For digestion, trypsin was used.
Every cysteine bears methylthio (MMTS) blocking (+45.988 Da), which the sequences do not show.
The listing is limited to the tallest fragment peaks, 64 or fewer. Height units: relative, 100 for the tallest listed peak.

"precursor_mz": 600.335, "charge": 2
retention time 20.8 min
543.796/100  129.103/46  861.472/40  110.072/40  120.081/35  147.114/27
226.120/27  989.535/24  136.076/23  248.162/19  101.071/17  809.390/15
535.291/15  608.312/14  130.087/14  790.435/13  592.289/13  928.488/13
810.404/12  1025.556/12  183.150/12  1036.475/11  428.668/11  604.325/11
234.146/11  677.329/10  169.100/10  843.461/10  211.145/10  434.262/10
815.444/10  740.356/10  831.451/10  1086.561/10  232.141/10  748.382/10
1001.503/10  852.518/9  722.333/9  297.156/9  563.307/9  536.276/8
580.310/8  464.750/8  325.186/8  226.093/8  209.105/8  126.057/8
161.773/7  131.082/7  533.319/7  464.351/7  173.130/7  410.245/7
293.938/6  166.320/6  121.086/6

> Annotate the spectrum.
y(10)^2	543.796
y(1)-18	129.103
y(8)	861.472
y(1)	147.114
y(9)	989.535
y(2)	248.162
imm Q	101.071
y(1)-17	130.087
y(7)	790.435
a(2)	183.150
y(8)-18	843.461
b(2)	211.145
y(4)	434.262
internal PQA	297.156
b(4)	410.245

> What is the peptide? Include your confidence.
LPQAQEVSVTK
Posterior probability: 99%
Not ruled out: n/a

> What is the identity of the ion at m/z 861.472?
Peak at m/z 861.472, assigned y(8): the last 8 residues (AQEVSVTK), charge 1+.

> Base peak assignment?
The identity of the m/z 543.796 peak is y(10)^2: the last 10 residues (PQAQEVSVTK), charge 2+.

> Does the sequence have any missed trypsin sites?
No.

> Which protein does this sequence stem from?
Eisosome protein SEG1 (SEG1, Q04279), residues 932 to 942.